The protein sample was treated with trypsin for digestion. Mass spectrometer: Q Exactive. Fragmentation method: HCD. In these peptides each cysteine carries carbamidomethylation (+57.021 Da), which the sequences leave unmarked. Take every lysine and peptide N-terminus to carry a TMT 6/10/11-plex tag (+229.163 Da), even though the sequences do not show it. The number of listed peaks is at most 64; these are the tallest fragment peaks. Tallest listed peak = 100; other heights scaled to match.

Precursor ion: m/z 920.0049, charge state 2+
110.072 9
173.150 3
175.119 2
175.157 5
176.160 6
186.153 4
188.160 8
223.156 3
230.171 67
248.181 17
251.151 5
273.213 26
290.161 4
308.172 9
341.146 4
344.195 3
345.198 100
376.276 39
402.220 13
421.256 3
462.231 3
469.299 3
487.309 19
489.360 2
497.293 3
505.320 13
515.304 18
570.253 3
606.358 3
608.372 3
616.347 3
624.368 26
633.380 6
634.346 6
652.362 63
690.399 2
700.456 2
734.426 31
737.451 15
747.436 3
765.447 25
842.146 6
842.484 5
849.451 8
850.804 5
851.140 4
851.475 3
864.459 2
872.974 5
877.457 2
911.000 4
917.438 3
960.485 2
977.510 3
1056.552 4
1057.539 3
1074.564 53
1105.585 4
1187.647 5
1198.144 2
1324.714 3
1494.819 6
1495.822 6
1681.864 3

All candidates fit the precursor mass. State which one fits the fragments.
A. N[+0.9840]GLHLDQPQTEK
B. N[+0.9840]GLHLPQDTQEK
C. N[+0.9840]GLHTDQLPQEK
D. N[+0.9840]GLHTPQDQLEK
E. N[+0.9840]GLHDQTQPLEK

Answer: B, N[+0.9840]GLHLPQDTQEK.

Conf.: 99%
Annotated peaks: imm. H 110.072, LH-CO internal 223.156, intact tag 230.171, LH internal 251.151, GLH internal 308.172, PQD internal 341.146, b_1+ 345.198, y_1+ 376.276, b_2+ 402.220, GLHL internal 421.256, a_3+ 487.309, b_3-H2O+ 497.293, y_2+ 505.320, b_3+ 515.304, PQDTQ internal 570.253, y_3-NH3+ 616.347, a_4+ 624.368, y_3+ 633.380, b_4-H2O+ 634.346, b_4+ 652.362, y_4+ 734.426, a_5+ 737.451, b_5-H2O+ 747.436, b_5+ 765.447, y_5+ 849.451, precursor-H2O++ 911.000, y_6-NH3+ 960.485, y_6+ 977.510, y_7-H2O+ 1056.552, y_7-NH3+ 1057.539, y_7+ 1074.564, b_8+ 1105.585, y_8+ 1187.647, y_9+ 1324.714, y_11+ 1494.819, y_11+ isotope 1495.822